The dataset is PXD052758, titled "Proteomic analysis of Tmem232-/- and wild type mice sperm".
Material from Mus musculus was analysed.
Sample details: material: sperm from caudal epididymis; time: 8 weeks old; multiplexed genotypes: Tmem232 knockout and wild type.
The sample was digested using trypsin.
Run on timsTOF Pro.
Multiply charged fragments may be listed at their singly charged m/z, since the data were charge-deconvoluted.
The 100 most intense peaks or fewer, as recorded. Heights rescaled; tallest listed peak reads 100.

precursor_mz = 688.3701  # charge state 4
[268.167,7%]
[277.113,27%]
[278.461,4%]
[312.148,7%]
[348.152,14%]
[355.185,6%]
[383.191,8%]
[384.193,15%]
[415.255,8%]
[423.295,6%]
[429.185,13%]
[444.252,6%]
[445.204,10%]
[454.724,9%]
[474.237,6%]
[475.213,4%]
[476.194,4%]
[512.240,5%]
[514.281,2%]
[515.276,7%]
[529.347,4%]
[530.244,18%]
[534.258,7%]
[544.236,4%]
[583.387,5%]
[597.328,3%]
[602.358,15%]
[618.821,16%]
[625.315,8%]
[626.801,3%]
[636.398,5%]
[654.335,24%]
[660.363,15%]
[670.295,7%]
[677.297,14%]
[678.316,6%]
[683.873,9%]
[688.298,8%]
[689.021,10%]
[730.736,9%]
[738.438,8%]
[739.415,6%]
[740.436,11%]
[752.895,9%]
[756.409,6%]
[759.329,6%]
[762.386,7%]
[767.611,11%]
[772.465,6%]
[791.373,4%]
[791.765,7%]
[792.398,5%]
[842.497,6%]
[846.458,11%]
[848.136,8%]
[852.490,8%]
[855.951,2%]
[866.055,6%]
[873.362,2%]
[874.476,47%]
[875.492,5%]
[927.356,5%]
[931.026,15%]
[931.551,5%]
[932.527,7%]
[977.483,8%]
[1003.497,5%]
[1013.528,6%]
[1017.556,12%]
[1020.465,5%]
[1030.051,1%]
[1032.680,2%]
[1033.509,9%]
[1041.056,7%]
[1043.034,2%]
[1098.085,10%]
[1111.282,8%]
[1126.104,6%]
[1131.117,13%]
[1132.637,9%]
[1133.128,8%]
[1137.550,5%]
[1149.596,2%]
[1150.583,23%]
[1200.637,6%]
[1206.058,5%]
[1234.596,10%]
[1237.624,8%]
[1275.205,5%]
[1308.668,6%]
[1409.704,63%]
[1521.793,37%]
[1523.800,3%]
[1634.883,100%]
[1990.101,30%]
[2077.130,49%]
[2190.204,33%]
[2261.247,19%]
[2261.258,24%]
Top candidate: NVFEALSELIILTASHC(cam)LHGKEIR (secure)
PTMs: carbamidomethylation on C17
Elemental formula: C122H200N34O36S
Precursor mass error: -2.6 ppm
Matched intensity: 42%
Bond coverage: 15 of 23
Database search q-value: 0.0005
Order taken from the database: N1-V2, F3-E4, L12-T13, H16-C17, G20-R24
Assigned peaks: b_5-NH3+ 544.236 | y_5+ 602.358 | y_10++ 618.821 | y_11++ 654.335 | parent-H2O++++ 683.873 | y_19+++ 730.736 | y_6+ 739.415 | y_13-NH3++ 752.895 | y_22+++ 846.458 | y_7+ 852.490 | y_15++ 874.476 | y_16++ 931.026 | b_9+ 1003.497 | y_18-H2O++ 1030.051 | y_20++ 1131.117 | y_9+ 1149.596 | y_13+ 1521.793 | y_14+ 1634.883 | y_17+ 1990.101 | y_18+ 2077.130 | y_19+ 2190.204 | y_20+ 2261.247